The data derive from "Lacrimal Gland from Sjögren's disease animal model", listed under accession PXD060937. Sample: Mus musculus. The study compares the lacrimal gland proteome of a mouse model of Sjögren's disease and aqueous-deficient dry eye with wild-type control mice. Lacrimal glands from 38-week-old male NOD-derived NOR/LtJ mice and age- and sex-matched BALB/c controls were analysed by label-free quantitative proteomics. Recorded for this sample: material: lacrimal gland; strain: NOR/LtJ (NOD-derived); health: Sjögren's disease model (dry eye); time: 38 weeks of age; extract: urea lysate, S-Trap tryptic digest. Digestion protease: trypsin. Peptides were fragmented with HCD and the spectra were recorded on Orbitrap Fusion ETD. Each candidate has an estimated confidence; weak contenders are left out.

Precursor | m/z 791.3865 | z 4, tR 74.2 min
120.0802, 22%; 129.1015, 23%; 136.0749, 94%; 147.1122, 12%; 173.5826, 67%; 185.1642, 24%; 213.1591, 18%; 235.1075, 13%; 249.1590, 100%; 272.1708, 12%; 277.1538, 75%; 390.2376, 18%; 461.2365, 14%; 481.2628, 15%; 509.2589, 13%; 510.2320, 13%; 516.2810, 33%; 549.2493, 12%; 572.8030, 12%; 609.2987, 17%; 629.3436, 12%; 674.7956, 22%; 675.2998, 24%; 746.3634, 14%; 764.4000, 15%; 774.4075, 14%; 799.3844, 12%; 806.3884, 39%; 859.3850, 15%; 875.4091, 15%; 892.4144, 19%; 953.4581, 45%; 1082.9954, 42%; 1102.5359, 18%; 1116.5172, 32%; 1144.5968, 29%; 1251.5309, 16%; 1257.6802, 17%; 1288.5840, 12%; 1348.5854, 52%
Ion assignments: 129.1015 is y1-H2O, 136.0749 is imm Y, 147.1122 is y1, 185.1642 is internal IV-CO, 213.1591 is internal IV, 249.1590 is a2, 277.1538 is b2, 390.2376 is b3, 461.2365 is y4, 674.7956 is y13(2+), 675.2998 is y13(2+) M+1, 746.3634 is y7, 806.3884 is b22(3+), 875.4091 is y8, 1082.9954 is y20(2+), 1102.5359 is y11, 1251.5309 is y12, 1348.5854 is y13
Best candidate: YLIVVTDGHPLEGYKEPC[Methylthio]GGLEDAVNEAK (confidence 90%)
Mods: methylthio (MMTS) blocking on C18 | Error: +3.8 ppm | Matched intensity: 58% | Backbone bonds with an ion: 10 of 28 | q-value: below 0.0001 | Order not fixed by the main ion series: Y1-L2, V4-H9, P10-E16, G19-L21, D23-V25, N26-A28